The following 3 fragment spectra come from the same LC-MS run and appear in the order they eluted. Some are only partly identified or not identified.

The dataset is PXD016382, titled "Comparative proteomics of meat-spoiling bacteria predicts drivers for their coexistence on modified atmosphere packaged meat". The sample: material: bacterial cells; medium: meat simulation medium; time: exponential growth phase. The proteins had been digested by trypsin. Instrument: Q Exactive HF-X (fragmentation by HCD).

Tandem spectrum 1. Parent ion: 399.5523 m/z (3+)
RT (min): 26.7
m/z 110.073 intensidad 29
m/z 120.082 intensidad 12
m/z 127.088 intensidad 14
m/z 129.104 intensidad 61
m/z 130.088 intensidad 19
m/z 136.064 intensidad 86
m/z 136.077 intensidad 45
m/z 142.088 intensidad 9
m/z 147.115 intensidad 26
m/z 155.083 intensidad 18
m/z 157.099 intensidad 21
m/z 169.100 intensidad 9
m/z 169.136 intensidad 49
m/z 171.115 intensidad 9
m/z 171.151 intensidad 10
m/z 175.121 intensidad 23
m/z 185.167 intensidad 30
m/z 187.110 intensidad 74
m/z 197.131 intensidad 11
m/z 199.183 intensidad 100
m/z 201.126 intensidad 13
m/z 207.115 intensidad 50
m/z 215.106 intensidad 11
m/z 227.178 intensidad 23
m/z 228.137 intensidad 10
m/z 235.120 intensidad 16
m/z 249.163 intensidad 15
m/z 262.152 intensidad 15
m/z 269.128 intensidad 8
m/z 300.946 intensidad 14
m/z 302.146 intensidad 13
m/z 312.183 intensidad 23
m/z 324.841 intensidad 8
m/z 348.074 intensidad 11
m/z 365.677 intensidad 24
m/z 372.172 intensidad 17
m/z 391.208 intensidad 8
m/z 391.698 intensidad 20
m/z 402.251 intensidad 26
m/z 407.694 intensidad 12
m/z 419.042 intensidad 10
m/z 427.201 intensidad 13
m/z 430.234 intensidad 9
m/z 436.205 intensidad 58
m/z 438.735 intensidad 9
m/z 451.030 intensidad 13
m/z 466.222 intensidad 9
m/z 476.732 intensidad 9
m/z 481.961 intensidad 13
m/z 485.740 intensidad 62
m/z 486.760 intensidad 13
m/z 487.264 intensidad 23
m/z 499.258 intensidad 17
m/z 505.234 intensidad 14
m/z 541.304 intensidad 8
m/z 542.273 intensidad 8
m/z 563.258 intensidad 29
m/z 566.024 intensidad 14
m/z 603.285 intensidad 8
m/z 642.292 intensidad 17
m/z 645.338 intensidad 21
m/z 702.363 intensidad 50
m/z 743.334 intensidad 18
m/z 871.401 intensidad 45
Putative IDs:
1) IIVGATHENDK | 99%
Ion assignments:
m/z 110.073 intensidad 29 [H immonium]
m/z 120.082 intensidad 12 [unassigned]
m/z 127.088 intensidad 14 [unassigned]
m/z 129.104 intensidad 61 [y1-H2O]
m/z 130.088 intensidad 19 [y1-NH3]
m/z 136.064 intensidad 86 [unassigned]
m/z 136.077 intensidad 45 [unassigned]
m/z 142.088 intensidad 9 [unassigned]
m/z 147.115 intensidad 26 [y1]
m/z 155.083 intensidad 18 [unassigned]
m/z 157.099 intensidad 21 [unassigned]
m/z 169.100 intensidad 9 [unassigned]
m/z 169.136 intensidad 49 [unassigned]
m/z 171.115 intensidad 9 [unassigned]
m/z 171.151 intensidad 10 [unassigned]
m/z 175.121 intensidad 23 [unassigned]
m/z 185.167 intensidad 30 [unassigned]
m/z 187.110 intensidad 74 [unassigned]
m/z 197.131 intensidad 11 [unassigned]
m/z 199.183 intensidad 100 [a2]
m/z 201.126 intensidad 13 [unassigned]
m/z 207.115 intensidad 50 [unassigned]
m/z 215.106 intensidad 11 [unassigned]
m/z 227.178 intensidad 23 [b2]
m/z 228.137 intensidad 10 [internal VGA]
m/z 235.120 intensidad 16 [unassigned]
m/z 249.163 intensidad 15 [unassigned]
m/z 262.152 intensidad 15 [unassigned]
m/z 269.128 intensidad 8 [unassigned]
m/z 300.946 intensidad 14 [unassigned]
m/z 302.146 intensidad 13 [unassigned]
m/z 312.183 intensidad 23 [unassigned]
m/z 324.841 intensidad 8 [unassigned]
m/z 348.074 intensidad 11 [unassigned]
m/z 365.677 intensidad 24 [unassigned]
m/z 372.172 intensidad 17 [y6^2]
m/z 391.208 intensidad 8 [unassigned]
m/z 391.698 intensidad 20 [unassigned]
m/z 402.251 intensidad 26 [unassigned]
m/z 407.694 intensidad 12 [y7^2]
m/z 419.042 intensidad 10 [unassigned]
m/z 427.201 intensidad 13 [y8-H2O^2]
m/z 430.234 intensidad 9 [unassigned]
m/z 436.205 intensidad 58 [y8^2]
m/z 438.735 intensidad 9 [unassigned]
m/z 451.030 intensidad 13 [unassigned]
m/z 466.222 intensidad 9 [unassigned]
m/z 476.732 intensidad 9 [y9-H2O^2]
m/z 481.961 intensidad 13 [unassigned]
m/z 485.740 intensidad 62 [y9^2]
m/z 486.760 intensidad 13 [unassigned]
m/z 487.264 intensidad 23 [unassigned]
m/z 499.258 intensidad 17 [unassigned]
m/z 505.234 intensidad 14 [y4]
m/z 541.304 intensidad 8 [unassigned]
m/z 542.273 intensidad 8 [unassigned]
m/z 563.258 intensidad 29 [unassigned]
m/z 566.024 intensidad 14 [unassigned]
m/z 603.285 intensidad 8 [unassigned]
m/z 642.292 intensidad 17 [y5]
m/z 645.338 intensidad 21 [unassigned]
m/z 702.363 intensidad 50 [unassigned]
m/z 743.334 intensidad 18 [y6]
m/z 871.401 intensidad 45 [y8]

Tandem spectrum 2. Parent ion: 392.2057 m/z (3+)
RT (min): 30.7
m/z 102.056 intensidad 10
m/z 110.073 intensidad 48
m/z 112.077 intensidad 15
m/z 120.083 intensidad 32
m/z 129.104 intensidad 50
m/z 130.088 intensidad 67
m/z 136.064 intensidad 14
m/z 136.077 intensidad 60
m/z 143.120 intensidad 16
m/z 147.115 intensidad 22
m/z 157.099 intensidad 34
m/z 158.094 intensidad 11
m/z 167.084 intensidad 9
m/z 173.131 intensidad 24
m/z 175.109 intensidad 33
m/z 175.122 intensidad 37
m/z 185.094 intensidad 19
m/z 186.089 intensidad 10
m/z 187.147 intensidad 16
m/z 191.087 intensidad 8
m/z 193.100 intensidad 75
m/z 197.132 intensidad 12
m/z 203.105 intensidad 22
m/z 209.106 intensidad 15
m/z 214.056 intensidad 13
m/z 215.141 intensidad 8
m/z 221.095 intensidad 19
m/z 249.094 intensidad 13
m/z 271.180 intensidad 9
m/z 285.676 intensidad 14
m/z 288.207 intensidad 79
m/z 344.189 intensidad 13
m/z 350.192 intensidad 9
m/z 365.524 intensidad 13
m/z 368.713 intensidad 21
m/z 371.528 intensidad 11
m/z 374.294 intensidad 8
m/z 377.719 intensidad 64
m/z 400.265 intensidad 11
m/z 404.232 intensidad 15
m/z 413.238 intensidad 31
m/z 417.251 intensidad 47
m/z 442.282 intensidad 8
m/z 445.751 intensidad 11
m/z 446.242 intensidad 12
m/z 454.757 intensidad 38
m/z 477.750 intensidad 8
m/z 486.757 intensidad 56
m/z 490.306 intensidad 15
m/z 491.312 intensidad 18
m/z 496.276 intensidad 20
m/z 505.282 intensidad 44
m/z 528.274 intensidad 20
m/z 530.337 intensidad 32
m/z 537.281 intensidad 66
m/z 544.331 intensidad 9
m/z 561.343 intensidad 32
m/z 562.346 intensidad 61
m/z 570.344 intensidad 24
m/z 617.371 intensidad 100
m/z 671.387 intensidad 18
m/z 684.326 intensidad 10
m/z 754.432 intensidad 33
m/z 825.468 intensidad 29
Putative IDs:
1) TTM(+15.99)AHSLELR | 99%
Ion assignments:
m/z 102.056 intensidad 10 [E immonium]
m/z 110.073 intensidad 48 [H immonium]
m/z 112.077 intensidad 15 [unassigned]
m/z 120.083 intensidad 32 [unassigned]
m/z 129.104 intensidad 50 [unassigned]
m/z 130.088 intensidad 67 [unassigned]
m/z 136.064 intensidad 14 [unassigned]
m/z 136.077 intensidad 60 [unassigned]
m/z 143.120 intensidad 16 [unassigned]
m/z 147.115 intensidad 22 [unassigned]
m/z 157.099 intensidad 34 [unassigned]
m/z 158.094 intensidad 11 [y1-NH3]
m/z 167.084 intensidad 9 [unassigned]
m/z 173.131 intensidad 24 [unassigned]
m/z 175.109 intensidad 33 [a2]
m/z 175.122 intensidad 37 [y1]
m/z 185.094 intensidad 19 [b2-H2O]
m/z 186.089 intensidad 10 [unassigned]
m/z 187.147 intensidad 16 [unassigned]
m/z 191.087 intensidad 8 [unassigned]
m/z 193.100 intensidad 75 [unassigned]
m/z 197.132 intensidad 12 [unassigned]
m/z 203.105 intensidad 22 [b2]
m/z 209.106 intensidad 15 [internal AH]
m/z 214.056 intensidad 13 [unassigned]
m/z 215.141 intensidad 8 [unassigned]
m/z 221.095 intensidad 19 [unassigned]
m/z 249.094 intensidad 13 [internal TM(+15.99)]
m/z 271.180 intensidad 9 [y2-NH3]
m/z 285.676 intensidad 14 [unassigned]
m/z 288.207 intensidad 79 [y2]
m/z 344.189 intensidad 13 [unassigned]
m/z 350.192 intensidad 9 [unassigned]
m/z 365.524 intensidad 13 [unassigned]
m/z 368.713 intensidad 21 [y6-H2O^2]
m/z 371.528 intensidad 11 [unassigned]
m/z 374.294 intensidad 8 [unassigned]
m/z 377.719 intensidad 64 [y6^2]
m/z 400.265 intensidad 11 [unassigned]
m/z 404.232 intensidad 15 [y7-H2O^2]
m/z 413.238 intensidad 31 [y7^2]
m/z 417.251 intensidad 47 [y3]
m/z 442.282 intensidad 8 [unassigned]
m/z 445.751 intensidad 11 [unassigned]
m/z 446.242 intensidad 12 [unassigned]
m/z 454.757 intensidad 38 [y8-CH4SO^2]
m/z 477.750 intensidad 8 [y8-H2O^2]
m/z 486.757 intensidad 56 [y8^2]
m/z 490.306 intensidad 15 [unassigned]
m/z 491.312 intensidad 18 [unassigned]
m/z 496.276 intensidad 20 [unassigned]
m/z 505.282 intensidad 44 [y9-CH4SO^2]
m/z 528.274 intensidad 20 [y9-H2O^2]
m/z 530.337 intensidad 32 [y4]
m/z 537.281 intensidad 66 [y9^2]
m/z 544.331 intensidad 9 [unassigned]
m/z 561.343 intensidad 32 [unassigned]
m/z 562.346 intensidad 61 [unassigned]
m/z 570.344 intensidad 24 [unassigned]
m/z 617.371 intensidad 100 [y5]
m/z 671.387 intensidad 18 [unassigned]
m/z 684.326 intensidad 10 [unassigned]
m/z 754.432 intensidad 33 [y6]
m/z 825.468 intensidad 29 [y7]

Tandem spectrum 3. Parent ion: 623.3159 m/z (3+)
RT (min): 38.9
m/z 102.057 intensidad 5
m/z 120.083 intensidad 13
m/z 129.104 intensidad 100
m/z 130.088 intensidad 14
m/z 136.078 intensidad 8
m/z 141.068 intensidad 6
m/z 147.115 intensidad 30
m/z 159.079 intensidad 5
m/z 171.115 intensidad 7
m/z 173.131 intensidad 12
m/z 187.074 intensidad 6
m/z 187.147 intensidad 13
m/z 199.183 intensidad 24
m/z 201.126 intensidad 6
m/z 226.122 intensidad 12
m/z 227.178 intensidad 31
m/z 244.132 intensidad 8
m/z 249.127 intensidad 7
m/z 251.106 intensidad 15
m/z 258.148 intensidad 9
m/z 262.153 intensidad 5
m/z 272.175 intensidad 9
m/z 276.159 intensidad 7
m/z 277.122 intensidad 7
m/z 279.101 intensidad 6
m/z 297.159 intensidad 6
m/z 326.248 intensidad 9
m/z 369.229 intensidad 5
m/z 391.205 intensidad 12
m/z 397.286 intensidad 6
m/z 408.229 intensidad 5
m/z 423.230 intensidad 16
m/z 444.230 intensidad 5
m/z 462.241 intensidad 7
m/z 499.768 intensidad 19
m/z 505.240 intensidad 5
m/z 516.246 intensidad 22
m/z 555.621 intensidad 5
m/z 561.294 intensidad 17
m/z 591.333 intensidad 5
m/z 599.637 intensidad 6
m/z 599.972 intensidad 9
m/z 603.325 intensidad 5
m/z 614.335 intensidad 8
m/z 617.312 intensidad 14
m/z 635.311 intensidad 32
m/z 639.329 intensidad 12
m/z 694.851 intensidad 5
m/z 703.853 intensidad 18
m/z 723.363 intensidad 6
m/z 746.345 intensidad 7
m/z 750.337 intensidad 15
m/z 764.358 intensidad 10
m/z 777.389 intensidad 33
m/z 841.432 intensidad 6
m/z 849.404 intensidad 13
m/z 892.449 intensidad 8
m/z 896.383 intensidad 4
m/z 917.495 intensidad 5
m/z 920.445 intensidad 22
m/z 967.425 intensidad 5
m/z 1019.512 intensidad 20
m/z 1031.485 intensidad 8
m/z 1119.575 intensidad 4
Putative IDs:
1) ADKFESAGGIKEPDFEK | 50%
2) ADKFESAGGLKEPDFEK | 50%
The I/L forms fit the peaks equally well.
Ion assignments, taking the likeliest candidate:
m/z 102.057 intensidad 5 [E immonium]
m/z 120.083 intensidad 13 [F immonium]
m/z 129.104 intensidad 100 [y1-H2O]
m/z 130.088 intensidad 14 [y1-NH3]
m/z 136.078 intensidad 8 [unassigned]
m/z 141.068 intensidad 6 [unassigned]
m/z 147.115 intensidad 30 [y1]
m/z 159.079 intensidad 5 [a2]
m/z 171.115 intensidad 7 [unassigned]
m/z 173.131 intensidad 12 [unassigned]
m/z 187.074 intensidad 6 [b2]
m/z 187.147 intensidad 13 [unassigned]
m/z 199.183 intensidad 24 [unassigned]
m/z 201.126 intensidad 6 [unassigned]
m/z 226.122 intensidad 12 [unassigned]
m/z 227.178 intensidad 31 [unassigned]
m/z 244.132 intensidad 8 [unassigned]
m/z 249.127 intensidad 7 [unassigned]
m/z 251.106 intensidad 15 [unassigned]
m/z 258.148 intensidad 9 [y2-H2O]
m/z 262.153 intensidad 5 [unassigned]
m/z 272.175 intensidad 9 [unassigned]
m/z 276.159 intensidad 7 [y2]
m/z 277.122 intensidad 7 [unassigned]
m/z 279.101 intensidad 6 [unassigned]
m/z 297.159 intensidad 6 [b3-H2O]
m/z 326.248 intensidad 9 [unassigned]
m/z 369.229 intensidad 5 [unassigned]
m/z 391.205 intensidad 12 [internal DKF]
m/z 397.286 intensidad 6 [unassigned]
m/z 408.229 intensidad 5 [unassigned]
m/z 423.230 intensidad 16 [y3]
m/z 444.230 intensidad 5 [b4-H2O]
m/z 462.241 intensidad 7 [b4]
m/z 499.768 intensidad 19 [unassigned]
m/z 505.240 intensidad 5 [unassigned]
m/z 516.246 intensidad 22 [unassigned]
m/z 555.621 intensidad 5 [unassigned]
m/z 561.294 intensidad 17 [y15^3]
m/z 591.333 intensidad 5 [unassigned]
m/z 599.637 intensidad 6 [y16^3]
m/z 599.972 intensidad 9 [y16^3 M+1]
m/z 603.325 intensidad 5 [unassigned]
m/z 614.335 intensidad 8 [unassigned]
m/z 617.312 intensidad 14 [b12^2]
m/z 635.311 intensidad 32 [y5]
m/z 639.329 intensidad 12 [y12^2]
m/z 694.851 intensidad 5 [y13-H2O^2]
m/z 703.853 intensidad 18 [y13^2]
m/z 723.363 intensidad 6 [b14^2]
m/z 746.345 intensidad 7 [y6-H2O]
m/z 750.337 intensidad 15 [unassigned]
m/z 764.358 intensidad 10 [y6]
m/z 777.389 intensidad 33 [y14^2]
m/z 841.432 intensidad 6 [y15^2]
m/z 849.404 intensidad 13 [unassigned]
m/z 892.449 intensidad 8 [y7]
m/z 896.383 intensidad 4 [unassigned]
m/z 917.495 intensidad 5 [unassigned]
m/z 920.445 intensidad 22 [unassigned]
m/z 967.425 intensidad 5 [unassigned]
m/z 1019.512 intensidad 20 [unassigned]
m/z 1031.485 intensidad 8 [unassigned]
m/z 1119.575 intensidad 4 [y10]